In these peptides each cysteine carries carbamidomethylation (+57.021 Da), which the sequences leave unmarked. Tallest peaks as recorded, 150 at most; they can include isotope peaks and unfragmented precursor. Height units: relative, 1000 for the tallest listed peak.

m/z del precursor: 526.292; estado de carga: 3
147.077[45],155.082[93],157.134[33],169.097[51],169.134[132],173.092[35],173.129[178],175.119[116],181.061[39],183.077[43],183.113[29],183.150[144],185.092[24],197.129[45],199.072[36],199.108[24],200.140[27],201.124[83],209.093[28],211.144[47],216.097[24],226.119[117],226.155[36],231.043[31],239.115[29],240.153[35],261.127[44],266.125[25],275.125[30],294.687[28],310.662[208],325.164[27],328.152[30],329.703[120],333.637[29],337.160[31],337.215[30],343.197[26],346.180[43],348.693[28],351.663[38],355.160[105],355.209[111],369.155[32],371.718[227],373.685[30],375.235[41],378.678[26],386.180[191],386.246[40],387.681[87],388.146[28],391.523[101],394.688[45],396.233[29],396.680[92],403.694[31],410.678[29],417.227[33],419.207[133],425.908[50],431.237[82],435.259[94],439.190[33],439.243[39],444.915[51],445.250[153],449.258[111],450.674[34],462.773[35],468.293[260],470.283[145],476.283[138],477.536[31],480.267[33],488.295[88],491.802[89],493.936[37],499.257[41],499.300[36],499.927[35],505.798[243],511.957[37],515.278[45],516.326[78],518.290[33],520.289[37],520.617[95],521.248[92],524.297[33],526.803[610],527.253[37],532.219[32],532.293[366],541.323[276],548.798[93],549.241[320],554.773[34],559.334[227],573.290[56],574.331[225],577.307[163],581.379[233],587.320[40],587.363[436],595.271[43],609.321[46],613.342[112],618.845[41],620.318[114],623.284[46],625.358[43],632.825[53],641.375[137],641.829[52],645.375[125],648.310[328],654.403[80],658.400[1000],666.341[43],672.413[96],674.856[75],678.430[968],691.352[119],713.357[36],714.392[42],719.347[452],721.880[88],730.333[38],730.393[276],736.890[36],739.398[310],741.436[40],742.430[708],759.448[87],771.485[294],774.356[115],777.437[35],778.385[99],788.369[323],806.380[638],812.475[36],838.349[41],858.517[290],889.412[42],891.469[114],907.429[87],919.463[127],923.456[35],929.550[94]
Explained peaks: b4 2+ = 275.125 | y6 2+ = 329.703 | y3-NH3 = 343.197 | b6-NH3 2+ = 351.663 | b3-NH3 = 369.155 | b3 = 386.180 | y7 2+ = 386.246 | b7-H2O 2+ = 394.688 | b7 2+ = 403.694 | int(ARNK) = 470.283 | y4-NH3 = 499.300 | y4 = 516.326 | parent-H2O 3+ = 520.289 | parent-NH3 3+ = 520.617 | a4 = 521.248 | b4-NH3 = 532.219 | b4 = 549.241 | y5 = 587.363 | b11 2+ = 609.321 | a5 = 620.318 | y6-NH3 = 641.375 | b5 = 648.310 | y6 = 658.400 | b12 2+ = 666.341 | a6 = 691.352 | b6 = 719.347 | b13-NH3 2+ = 721.880 | b13 2+ = 730.393 | y7 = 771.485 | a7 = 778.385 | b7-H2O = 788.369 | b7 = 806.380 | y8 = 858.517 | a8 = 891.469 | b8 = 919.463 | y9 = 929.550
Candidates:
- NDRYVASLAARNKV, very strong
Formula: C67H113N23O21 | Bond coverage: 11 of 13 | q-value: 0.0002 | Protein: Interleukin-6 receptor subunit beta (Il6st, Q00560) | Species: Mus musculus | Neutral mass: 1575.854 Da

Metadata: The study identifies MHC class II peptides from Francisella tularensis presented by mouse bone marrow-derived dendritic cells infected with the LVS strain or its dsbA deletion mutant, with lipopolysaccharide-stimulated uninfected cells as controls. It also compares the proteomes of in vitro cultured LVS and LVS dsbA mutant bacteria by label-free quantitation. Was there a digestion step? No, the peptides were measured without protease treatment. Spectra were acquired on Q Exactive.